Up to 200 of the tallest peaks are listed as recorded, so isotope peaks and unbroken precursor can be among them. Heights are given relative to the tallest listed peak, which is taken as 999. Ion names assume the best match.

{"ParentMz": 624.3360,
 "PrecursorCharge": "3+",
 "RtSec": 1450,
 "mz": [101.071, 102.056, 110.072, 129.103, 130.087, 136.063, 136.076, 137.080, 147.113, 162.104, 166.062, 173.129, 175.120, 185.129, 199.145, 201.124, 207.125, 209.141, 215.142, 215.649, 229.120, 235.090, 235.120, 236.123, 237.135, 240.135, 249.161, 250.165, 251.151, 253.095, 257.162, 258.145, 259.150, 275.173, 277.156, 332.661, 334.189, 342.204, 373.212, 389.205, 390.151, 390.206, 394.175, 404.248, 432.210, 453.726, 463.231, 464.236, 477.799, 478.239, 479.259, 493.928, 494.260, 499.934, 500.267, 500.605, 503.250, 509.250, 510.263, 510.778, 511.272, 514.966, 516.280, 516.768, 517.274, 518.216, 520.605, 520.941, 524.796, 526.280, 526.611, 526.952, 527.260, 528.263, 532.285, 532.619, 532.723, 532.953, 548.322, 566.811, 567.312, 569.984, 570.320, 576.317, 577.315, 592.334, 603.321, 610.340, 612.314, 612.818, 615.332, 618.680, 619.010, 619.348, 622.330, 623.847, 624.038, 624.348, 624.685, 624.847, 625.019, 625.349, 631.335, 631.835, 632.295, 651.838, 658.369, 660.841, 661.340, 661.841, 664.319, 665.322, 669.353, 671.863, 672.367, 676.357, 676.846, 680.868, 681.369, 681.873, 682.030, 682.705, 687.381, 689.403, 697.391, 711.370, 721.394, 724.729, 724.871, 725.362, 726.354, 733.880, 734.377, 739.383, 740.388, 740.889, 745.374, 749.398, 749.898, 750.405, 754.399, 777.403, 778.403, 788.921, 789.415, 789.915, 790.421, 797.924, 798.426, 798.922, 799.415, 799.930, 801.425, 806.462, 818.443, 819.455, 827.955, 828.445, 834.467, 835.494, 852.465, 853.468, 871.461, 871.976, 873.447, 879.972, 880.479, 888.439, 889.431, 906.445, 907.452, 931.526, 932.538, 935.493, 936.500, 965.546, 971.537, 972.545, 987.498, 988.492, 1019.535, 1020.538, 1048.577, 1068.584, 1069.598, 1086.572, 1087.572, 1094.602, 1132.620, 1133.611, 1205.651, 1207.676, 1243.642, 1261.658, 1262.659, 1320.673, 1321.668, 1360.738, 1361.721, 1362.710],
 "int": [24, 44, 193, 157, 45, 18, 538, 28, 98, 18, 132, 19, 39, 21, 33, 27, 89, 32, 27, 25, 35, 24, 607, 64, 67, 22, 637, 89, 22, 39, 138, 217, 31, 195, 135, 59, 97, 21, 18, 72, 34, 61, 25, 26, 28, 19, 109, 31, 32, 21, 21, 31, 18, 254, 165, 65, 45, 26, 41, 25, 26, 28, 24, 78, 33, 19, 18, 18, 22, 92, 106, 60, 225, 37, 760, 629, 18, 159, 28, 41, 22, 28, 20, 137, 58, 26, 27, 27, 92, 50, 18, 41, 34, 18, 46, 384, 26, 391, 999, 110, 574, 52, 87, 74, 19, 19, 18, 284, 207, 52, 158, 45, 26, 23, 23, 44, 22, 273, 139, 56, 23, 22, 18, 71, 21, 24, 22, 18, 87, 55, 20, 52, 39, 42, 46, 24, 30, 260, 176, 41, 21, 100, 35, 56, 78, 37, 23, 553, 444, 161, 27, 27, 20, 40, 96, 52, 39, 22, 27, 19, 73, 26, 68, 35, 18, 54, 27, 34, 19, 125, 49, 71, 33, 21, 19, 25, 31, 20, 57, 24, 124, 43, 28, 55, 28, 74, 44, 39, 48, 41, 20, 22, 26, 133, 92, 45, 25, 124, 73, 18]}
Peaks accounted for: y1 at 147.113, y2 at 275.173, y4 at 527.260, y5 at 664.319, y5^2+ at 332.661, y6 at 777.403, y6^2+ at 389.205, y7 at 906.445, y7^2+ at 453.726, y8 at 1019.535, y9 at 1132.620, y9^2+ at 566.811, y10 at 1261.658, y10^2+ at 631.335, y11 at 1360.738, y11^2+ at 680.868, y12^2+ at 749.398, y12^3+ at 499.934, y13^2+ at 797.924, y13^3+ at 532.285, y14^3+ at 569.984, b2 at 277.156, b5 at 610.340, b6 at 739.383, b7 at 852.465, b8 at 965.546, b9 at 1094.602, b10 at 1207.676, y1-H2O at 129.103, y1-NH3 at 130.087, y2-H2O at 257.162, y2-NH3 at 258.145, y4-H2O at 509.250, y7-H2O at 888.439, y10-H2O at 1243.642, y10-H2O^2+ at 622.330, y11-H2O^2+ at 671.863, y12-H2O^2+ at 740.388, y13-H2O^2+ at 788.921, y13-NH3^2+ at 789.415, a2 at 249.161, int VE-CO at 201.124, int PH-CO at 207.125, int HV-CO at 209.141, int VE at 229.120, int PH at 235.120, int HV at 237.135, int LH at 251.151, int HD at 253.095, int PHV at 334.189, int VEI at 342.204, int HHD at 390.151, int PHVE at 463.231, int HHDQ at 518.216, int PHVEI at 576.317, int PHVEII at 689.403, immonium Q at 101.071, immonium E at 102.056, immonium H at 110.072, immonium Y at 136.076, immonium Y isotope at 137.080, int PH isotope at 236.123, a2 isotope at 250.165, y2-NH3 isotope at 259.150, int PHVE isotope at 464.236, y12^3+ isotope at 500.267, y12^3+ 2nd isotope at 500.605, y4 isotope at 528.263, y13^3+ isotope at 532.619, y13^3+ 2nd isotope at 532.953, y9^2+ isotope at 567.312, y14^3+ isotope at 570.320, int PHVEI isotope at 577.315, y10^2+ isotope at 631.835, y5 isotope at 665.322, y11-H2O^2+ isotope at 672.367, y11^2+ isotope at 681.369, y11^2+ 2nd isotope at 681.873, y12-H2O^2+ isotope at 740.889, y12^2+ isotope at 749.898, y12^2+ 2nd isotope at 750.405, y6 isotope at 778.403, y13-NH3^2+ isotope at 789.915, y13-NH3^2+ 2nd isotope at 790.421, y13^2+ isotope at 798.426, y13^2+ 2nd isotope at 798.922, b7 isotope at 853.468, y7 isotope at 907.452, y8 isotope at 1020.538, y10 isotope at 1262.659
Hits: {"YLPHVEIIELHHDQK": "confident"}
Molecular formula: C86H131N23O24 | Monoisotopic mass: 1869.9737 Da | Cleavages seen: 13 of 14 | From protein: 4-hydroxy-tetrahydrodipicolinate reductase (dapB, A0A1M6B6A5) | Location: 131-145

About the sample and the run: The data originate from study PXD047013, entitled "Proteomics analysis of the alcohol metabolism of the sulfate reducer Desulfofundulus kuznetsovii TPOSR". Organism: Desulfofundulus sp. TPOSR. Protease for the digest: trypsin. Instrument: Orbitrap Exploris 480, HCD.